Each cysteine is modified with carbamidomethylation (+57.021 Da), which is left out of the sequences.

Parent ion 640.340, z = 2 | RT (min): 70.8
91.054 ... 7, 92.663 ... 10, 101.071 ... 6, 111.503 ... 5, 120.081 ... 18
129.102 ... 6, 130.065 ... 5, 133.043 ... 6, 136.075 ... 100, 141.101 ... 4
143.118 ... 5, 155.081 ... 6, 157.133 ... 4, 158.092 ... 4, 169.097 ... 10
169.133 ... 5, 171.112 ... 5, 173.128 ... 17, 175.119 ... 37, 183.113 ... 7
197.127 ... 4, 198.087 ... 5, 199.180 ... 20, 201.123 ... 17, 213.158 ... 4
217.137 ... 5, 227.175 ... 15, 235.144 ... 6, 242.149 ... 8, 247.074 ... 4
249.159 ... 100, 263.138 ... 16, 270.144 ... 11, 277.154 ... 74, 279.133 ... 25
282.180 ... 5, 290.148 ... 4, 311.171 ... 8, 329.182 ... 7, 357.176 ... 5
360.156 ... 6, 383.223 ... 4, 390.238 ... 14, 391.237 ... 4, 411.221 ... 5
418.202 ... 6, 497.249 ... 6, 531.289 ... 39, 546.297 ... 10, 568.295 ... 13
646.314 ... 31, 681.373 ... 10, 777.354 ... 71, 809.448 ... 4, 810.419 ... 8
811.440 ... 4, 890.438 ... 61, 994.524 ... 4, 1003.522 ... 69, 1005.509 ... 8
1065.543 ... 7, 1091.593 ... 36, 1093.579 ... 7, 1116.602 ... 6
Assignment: YLLLMDLQDR
Match probability: 0.99
Modifications: none | Chemical formula: C57H94N14O17S | Monoisotopic mass: 1278.6642 Da | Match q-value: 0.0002 | Organism: Homo sapiens | Residues whose order the peaks leave open: none
Peak annotations:
- 175.119: y(1)
- 290.148: y(2)
- 418.202: y(3)
- 531.289: y(4)
- 646.314: y(5)
- 777.354: y(6)
- 890.438: y(7)
- 1003.522: y(8)
- 1116.602: y(9)
- 277.154: b(2)
- 390.238: b(3)
- 158.092: y(1)-NH3
- 249.159: a(2)
- 199.180: internal-LL-CO
- 227.175: internal-LL
- 242.149: internal-LQ
- 247.074: internal-MD
- 357.176: internal-DLQ
- 360.156: internal-LMD
- 101.071: Imm-Q
- 136.075: Imm-Y

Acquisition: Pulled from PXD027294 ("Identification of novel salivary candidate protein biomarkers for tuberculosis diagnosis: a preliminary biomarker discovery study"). Derived from Homo sapiens. Salivary proteins methanol/chloroform precipitated, FASP trypsin digestion, C18 desalting; nanoLC C18 (60 min 6-40% acetonitrile gradient) on Q Exactive Orbitrap, top-10 data-dependent acquisition, positive mode. Sample conditions: material: saliva. Peptides were generated by digestion with trypsin. Note that the data were acquired on Q Exactive with HCD fragmentation.